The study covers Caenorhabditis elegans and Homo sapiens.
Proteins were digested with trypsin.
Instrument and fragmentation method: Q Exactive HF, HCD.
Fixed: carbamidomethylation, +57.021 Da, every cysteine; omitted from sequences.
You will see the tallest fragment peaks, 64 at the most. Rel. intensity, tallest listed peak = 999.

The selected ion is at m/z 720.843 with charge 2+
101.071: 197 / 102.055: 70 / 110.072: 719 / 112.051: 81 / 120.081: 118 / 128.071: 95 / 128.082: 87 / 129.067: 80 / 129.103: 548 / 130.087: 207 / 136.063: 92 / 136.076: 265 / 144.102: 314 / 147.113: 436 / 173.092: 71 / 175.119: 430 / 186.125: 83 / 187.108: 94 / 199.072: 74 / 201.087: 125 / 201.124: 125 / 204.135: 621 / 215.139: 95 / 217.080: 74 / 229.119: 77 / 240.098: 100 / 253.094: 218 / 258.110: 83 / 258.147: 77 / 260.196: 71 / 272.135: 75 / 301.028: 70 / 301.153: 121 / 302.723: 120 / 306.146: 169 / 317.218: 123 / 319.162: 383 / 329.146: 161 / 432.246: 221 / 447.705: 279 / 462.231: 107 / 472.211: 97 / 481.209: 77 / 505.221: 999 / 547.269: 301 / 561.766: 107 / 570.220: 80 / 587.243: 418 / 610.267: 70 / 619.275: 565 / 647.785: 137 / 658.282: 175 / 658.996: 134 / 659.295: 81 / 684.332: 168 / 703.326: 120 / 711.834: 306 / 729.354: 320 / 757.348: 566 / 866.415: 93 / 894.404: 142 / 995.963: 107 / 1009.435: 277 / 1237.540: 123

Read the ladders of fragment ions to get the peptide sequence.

Taking the precursor at m/z 720.843 with its charge of 2+, we get a neutral mass of 1439.671 Da.

y series (read from the C-terminus; start 19.018, water plus a proton):
y1 147.113: +128.095 = K
y2 204.135: +57.022 = G
y3 319.162: +115.027 = possibly D
y4 432.246: +113.084 = L/I
y5 547.269: +115.023 = D
y6 684.332: +137.063 = H
The last y ion falls 756.35 short of MH+, which corresponds to an unassigned stretch

b series from the N-terminal end, starting value H+ (1.007):
b2 272.135: +271.128 = a mass that would fit D + R
b4 472.211: +200.076 = a mass that would fit A + E
b5 587.243: +115.032 = D
b6 658.282: +71.039 = A
b7 757.348: +99.066 = V
b8 894.404: +137.056 = H
b9 1009.435: +115.031 = D
b11 1237.540: +228.105 = a mass that would fit D + L/I, or E + V, or M + P, or N + N
From the end of the b ladder to the whole peptide (MH+, less water): 185.13 = a mass that would fit G + K

Together the steps give {271.128}{200.076}DAVHDL{115.027}GK, with each open stretch written as its mass. Any L could be I.

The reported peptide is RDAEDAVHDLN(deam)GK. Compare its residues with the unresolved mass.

271.128: RD, 271.128 by calculation
200.076: AE, 200.080 by calculation
115.027: N(deam), 115.027 by calculation
Whole peptide: calculated 1439.664 Da, measured 1439.671.

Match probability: 99%
Explained peaks:
ion	m/z
b(9)++	505.221
imm(H)	110.072
y(2)	204.135
b(7)	757.348
b(11)++	619.275
y(1)-H2O	129.103
y(1)	147.113
b(5)	587.243
y(3)	319.162
a(7)	729.354
precursor-H2O++	711.834
y(5)	547.269
b(8)++	447.705
b(9)	1009.435
y(4)	432.246
int(HD)	253.094
y(1)-NH3	130.087
b(6)	658.282
y(6)	684.332
b(8)	894.404
b(12)++	647.785
int(AE)	201.087
int(DL-CO)	201.124
b(11)	1237.540
y(3)-H2O	301.153
b(10)++	561.766
b(4)	472.211
y(2)-NH3	187.108
a(8)	866.415
y(2)-H2O	186.125
b(5)-NH3	570.220
int(DL)	229.119
b(2)	272.135
int(AE-CO)	173.092
imm(E)	102.055
b(11)-H2O++	610.267